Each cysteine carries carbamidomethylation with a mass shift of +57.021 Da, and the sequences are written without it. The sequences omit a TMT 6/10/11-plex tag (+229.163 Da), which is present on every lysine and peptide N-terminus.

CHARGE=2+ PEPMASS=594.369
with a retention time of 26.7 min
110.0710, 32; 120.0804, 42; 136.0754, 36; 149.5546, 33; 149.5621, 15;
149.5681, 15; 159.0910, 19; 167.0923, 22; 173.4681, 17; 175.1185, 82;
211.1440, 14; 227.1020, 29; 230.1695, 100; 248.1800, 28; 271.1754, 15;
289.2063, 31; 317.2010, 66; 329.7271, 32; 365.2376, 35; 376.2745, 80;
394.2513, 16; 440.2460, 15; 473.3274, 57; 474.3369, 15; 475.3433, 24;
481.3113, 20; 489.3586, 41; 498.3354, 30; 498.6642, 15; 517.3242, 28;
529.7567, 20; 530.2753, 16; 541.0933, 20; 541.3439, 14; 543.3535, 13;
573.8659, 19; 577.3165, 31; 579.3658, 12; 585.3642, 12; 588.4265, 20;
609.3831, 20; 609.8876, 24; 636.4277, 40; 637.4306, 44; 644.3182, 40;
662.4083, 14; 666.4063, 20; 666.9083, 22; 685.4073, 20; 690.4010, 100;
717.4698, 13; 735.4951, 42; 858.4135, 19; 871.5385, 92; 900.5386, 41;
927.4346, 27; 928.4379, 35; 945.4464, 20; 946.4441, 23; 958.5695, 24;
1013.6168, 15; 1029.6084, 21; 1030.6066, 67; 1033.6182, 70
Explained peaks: [(136.0754, "imm Y"), (175.1185, "y1"), (230.1695, "intact tag"), (271.1754, "y2-NH3"), (289.2063, "a1"), (317.2010, "b1"), (481.3113, "y4-NH3"), (498.3354, "y4"), (577.3165, "b3"), (585.3642, "prec-H2O^2+"), (662.4083, "a4"), (690.4010, "b4"), (871.5385, "y7"), (900.5386, "b6"), (1013.6168, "b7")]
Call: SPYLPLIR
Chance of being right: 0.98
Chemical formula: C54[13C]4H95N12[15N]O13
Theoretical neutral mass: 1186.7277 Da
Share of listed intensity explained: 34%
From protein: Armadillo-like helical domain-containing protein (CTHT_0000950, G0RYX8)
Taxon: Chaetomium thermophilum
Neutral mass: 1186.723 Da

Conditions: The sample originates from Thermochaetoides thermophila. The sample: strain: CGMCC 3.17990; material: mycelium; medium: CCM medium; time: 3 days growth; temperature: 30, 50 and 55 °C mixed in one TMT set; fraction: 18. Proteins were proteolysed with trypsin. Instrument = Q Exactive Plus; fragmentation = HCD.